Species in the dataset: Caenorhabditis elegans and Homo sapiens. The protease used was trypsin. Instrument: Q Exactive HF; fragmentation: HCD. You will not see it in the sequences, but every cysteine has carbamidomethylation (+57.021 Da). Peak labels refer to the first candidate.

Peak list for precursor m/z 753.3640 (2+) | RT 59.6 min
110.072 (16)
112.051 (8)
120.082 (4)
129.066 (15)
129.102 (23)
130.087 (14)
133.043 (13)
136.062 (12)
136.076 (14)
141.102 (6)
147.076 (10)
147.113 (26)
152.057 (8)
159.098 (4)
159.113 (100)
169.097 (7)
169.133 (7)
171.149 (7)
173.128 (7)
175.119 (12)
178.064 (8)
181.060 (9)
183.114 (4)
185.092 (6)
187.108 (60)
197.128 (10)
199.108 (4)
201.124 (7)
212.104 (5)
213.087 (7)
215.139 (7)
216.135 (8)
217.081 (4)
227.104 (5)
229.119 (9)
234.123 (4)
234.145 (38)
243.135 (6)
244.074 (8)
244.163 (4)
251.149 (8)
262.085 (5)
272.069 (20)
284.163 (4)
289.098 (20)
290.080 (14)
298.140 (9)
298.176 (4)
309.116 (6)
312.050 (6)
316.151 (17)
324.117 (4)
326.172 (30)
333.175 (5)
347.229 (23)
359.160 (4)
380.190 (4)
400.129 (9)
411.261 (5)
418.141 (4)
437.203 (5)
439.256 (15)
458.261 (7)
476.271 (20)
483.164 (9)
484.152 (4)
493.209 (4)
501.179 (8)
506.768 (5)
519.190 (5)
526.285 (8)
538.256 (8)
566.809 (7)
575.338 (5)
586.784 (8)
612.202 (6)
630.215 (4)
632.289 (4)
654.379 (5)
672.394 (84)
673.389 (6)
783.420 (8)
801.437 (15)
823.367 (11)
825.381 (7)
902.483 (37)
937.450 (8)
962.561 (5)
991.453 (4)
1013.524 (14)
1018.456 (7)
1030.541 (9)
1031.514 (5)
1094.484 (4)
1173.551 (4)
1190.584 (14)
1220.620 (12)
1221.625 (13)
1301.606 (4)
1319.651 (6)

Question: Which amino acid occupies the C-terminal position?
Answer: That is lysine (K).

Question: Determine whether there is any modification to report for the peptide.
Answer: No.

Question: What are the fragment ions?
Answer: 147.11 is y1 +K, 234.15 is y2 +S, 347.23 is y3 +I, 476.27 is y4 +E, 575.34 is y5 +V, 672.39 is y6 +P, 801.44 is y7 +E, 902.48 is y8 +T, 1030.54 is y9 +Q, 187.11 is b2 +SV, 316.15 is b3 +E, 129.10 is y1-H2O, 130.09 is y1-NH3, 216.14 is y2-H2O, 458.26 is y4-H2O, 654.38 is y6-H2O, 783.42 is y7-H2O, 1013.52 is y9-NH3, 506.77 is y9-H2O++, 1173.55 is y10-NH3, 586.78 is y10-H2O++, 1301.61 is y11-H2O, 169.10 is b2-H2O, 298.14 is b3-H2O, 159.11 is a2, 169.13 is internal PV-CO, 173.13 is internal IS-CO, 183.11 is internal IS-H2O, 197.13 is internal PV, 199.11 is internal EP-CO, 201.12 is internal IS, 215.14 is internal EI-CO, 227.10 is internal EP, 229.12 is internal VE, 243.14 is internal EI, 262.09 is internal EC-CO, 272.07 is internal EC-H2O, 289.10 is internal CQ, 290.08 is internal EC, 326.17 is internal EPV, 400.13 is internal ECQ-H2O, 418.14 is internal ECQ, 439.26 is internal PVEI, 519.19 is internal ECQT, 526.29 is internal PVEIS, 133.04 is immonium C(cam)

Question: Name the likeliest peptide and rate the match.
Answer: SVECQTEPVEISK (99%)